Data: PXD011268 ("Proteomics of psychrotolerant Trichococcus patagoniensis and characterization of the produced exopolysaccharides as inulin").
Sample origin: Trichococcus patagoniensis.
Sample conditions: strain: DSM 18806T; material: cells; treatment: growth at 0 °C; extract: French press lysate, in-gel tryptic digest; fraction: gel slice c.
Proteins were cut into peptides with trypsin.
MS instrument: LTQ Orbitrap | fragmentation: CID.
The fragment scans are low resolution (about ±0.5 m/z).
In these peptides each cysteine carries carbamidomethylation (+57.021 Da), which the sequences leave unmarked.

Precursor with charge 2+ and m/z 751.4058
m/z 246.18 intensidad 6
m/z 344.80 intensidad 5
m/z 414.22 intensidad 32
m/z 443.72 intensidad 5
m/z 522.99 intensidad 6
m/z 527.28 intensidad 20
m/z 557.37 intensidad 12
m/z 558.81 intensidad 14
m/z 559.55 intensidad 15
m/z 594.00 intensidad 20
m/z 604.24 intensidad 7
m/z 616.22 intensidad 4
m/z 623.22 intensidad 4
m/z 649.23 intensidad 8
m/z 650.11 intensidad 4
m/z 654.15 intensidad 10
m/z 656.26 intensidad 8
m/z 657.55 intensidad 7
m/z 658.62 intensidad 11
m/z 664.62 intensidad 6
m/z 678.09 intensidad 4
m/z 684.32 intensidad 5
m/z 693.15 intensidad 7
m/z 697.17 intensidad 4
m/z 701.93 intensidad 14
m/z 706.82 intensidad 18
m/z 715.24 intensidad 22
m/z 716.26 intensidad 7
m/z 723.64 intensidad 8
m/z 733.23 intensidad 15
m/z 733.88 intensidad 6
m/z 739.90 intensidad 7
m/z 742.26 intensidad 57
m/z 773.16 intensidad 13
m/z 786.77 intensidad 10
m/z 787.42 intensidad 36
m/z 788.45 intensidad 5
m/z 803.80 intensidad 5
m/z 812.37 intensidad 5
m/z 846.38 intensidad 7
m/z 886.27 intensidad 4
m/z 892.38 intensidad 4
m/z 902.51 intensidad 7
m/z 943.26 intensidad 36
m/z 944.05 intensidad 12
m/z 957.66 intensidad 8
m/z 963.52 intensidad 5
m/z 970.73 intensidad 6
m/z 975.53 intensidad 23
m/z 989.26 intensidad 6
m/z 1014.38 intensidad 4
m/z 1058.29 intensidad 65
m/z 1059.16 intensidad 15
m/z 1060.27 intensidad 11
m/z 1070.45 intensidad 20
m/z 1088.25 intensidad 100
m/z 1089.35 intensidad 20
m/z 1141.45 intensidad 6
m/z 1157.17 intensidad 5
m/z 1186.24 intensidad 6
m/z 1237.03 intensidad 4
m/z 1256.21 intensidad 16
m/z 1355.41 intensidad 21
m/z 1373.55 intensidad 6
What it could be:
1. VSEKDGVMEIPAVK | near certain
Elemental formula: C65H112N16O22S | Theoretical neutral mass: 1500.7858 Da | Mass error: +7.5 ppm | Matched intensity: 66% | Backbone bonds with an ion: 12 of 13 | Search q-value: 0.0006 | Protein: Phosphoglucosamine mutase (glmM, A0A2T5INY0) | Location: 381-394
Annotated peaks: 246.18 (y2), 414.22 (y4), 443.72 (y8^2), 527.28 (y5), 558.81 (b5), 594.00 (y11^2), 616.22 (b6), 649.23 (y12-H2O^2), 656.26 (y6), 658.62 (y12^2), 697.17 (b7-H2O), 701.93 (y13^2), 715.24 (b7), 716.26 (b7+i), 742.26 (precursor-H2O^2), 787.42 (y7), 788.45 (y7+i), 846.38 (b8), 886.27 (y8), 943.26 (y9), 1058.29 (y10), 1059.16 (y10+i), 1070.45 (b10-H2O), 1088.25 (b10), 1089.35 (b10+i), 1256.21 (b12), 1355.41 (b13)